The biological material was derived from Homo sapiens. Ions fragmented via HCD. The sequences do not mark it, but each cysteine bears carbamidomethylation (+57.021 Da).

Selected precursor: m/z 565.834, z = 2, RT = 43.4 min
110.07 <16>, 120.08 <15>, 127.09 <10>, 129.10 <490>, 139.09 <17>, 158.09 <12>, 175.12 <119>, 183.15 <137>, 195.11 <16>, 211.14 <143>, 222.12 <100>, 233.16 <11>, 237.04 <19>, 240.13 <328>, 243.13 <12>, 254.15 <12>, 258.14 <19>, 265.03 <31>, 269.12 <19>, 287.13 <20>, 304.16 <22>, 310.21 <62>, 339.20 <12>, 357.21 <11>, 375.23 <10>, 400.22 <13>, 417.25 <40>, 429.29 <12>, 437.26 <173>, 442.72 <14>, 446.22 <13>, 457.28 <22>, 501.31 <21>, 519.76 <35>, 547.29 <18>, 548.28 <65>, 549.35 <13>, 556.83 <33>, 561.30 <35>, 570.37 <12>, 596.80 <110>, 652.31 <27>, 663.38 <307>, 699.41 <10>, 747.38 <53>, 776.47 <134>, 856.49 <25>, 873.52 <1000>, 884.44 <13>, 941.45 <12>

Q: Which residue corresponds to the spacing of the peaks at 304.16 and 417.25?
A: The interval measures 113.09 and matches leucine or isoleucine (L/I), residue mass 113.08.

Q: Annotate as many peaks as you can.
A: 175.12: y1; 304.16: y2; 417.25: y3; 663.38: y5; 776.47: y6; 873.52: y7; 437.26: y7(2+); 501.31: y8(2+); 258.14: b2; 158.09: y1-NH3; 287.13: y2-NH3; 400.22: y3-NH3; 547.29: y4-NH3; 856.49: y7-NH3; 240.13: b2-H2O; 556.83: precursor-H2O(2+); 183.15: internal-PL-CO; 211.14: internal-PL; 243.13: internal-LE; 310.21: internal-PLV; 457.28: internal-PLVF; 570.37: internal-PLVFL; 699.41: internal-PLVFLE; 120.08: imm. F

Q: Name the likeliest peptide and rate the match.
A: EKPLVFLER
ID confidence: confident

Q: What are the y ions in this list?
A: y1, y2, y3, y5, y6, y7 and y8.